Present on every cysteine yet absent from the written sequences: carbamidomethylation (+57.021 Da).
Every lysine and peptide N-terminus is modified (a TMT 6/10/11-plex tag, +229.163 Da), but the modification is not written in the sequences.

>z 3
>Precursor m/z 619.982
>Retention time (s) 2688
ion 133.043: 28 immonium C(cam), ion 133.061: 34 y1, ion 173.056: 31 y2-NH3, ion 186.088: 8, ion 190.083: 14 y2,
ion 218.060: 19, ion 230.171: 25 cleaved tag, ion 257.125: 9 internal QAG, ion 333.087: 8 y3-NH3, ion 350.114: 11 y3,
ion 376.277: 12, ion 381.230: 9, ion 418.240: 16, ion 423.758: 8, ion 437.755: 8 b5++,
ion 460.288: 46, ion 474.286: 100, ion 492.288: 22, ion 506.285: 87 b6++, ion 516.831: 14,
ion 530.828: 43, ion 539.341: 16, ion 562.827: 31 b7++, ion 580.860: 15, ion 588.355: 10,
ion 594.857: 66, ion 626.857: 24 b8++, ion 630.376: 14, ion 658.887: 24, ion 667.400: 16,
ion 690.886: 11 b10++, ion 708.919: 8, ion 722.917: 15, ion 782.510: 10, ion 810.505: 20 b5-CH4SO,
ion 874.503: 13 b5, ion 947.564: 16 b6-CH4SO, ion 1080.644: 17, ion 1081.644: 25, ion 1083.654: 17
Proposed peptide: M[+15.9949]REIVHIQAGQCGN, 50%; M[+15.9949]REIVHLQAGQCGN, 50%
I/L variants: identical fragment masses.
Precursor neutral mass: 1856.924 Da

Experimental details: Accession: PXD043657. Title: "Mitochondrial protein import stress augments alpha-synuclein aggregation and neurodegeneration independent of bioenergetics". The sample was sourced from Mus musculus. Peptides were generated by digestion with trypsin. Data were collected on Orbitrap Fusion Lumos.